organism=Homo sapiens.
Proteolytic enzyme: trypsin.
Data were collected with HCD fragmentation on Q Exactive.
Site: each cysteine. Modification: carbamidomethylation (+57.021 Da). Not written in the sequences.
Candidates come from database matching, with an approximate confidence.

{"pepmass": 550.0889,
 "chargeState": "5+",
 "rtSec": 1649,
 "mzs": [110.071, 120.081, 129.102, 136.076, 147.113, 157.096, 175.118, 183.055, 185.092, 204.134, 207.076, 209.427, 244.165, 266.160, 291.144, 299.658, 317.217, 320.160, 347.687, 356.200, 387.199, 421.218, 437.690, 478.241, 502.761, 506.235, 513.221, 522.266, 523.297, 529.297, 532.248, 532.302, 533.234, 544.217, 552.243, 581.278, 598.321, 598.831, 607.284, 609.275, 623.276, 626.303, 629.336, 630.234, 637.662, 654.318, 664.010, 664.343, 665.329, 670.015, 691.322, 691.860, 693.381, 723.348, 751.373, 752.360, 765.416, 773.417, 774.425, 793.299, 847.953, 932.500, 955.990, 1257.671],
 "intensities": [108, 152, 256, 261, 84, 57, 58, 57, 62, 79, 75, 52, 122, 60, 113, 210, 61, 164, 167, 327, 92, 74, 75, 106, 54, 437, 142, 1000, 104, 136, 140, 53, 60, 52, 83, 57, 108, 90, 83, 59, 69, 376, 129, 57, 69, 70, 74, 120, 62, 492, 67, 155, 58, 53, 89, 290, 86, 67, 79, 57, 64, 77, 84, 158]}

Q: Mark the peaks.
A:
110.071 H immonium
120.081 F immonium
129.102 y1-H2O
147.113 y1
157.096 y3-H2O++
244.165 y2
478.241 internal-HKPD
513.221 b4
523.297 y10++
529.297 y5
609.275 b5-NH3
623.276 internal-PSETAH
626.303 b5
629.336 y12++
637.662 y18+++
670.015 y19+++
693.381 y13++
847.953 y16++
932.500 y9
955.990 y18++
1257.671 y12

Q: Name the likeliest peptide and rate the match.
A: FNHNLLPSETAHKPDLSSKTPTSPK
Est. probability: 0.99

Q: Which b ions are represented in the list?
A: b4 and b5.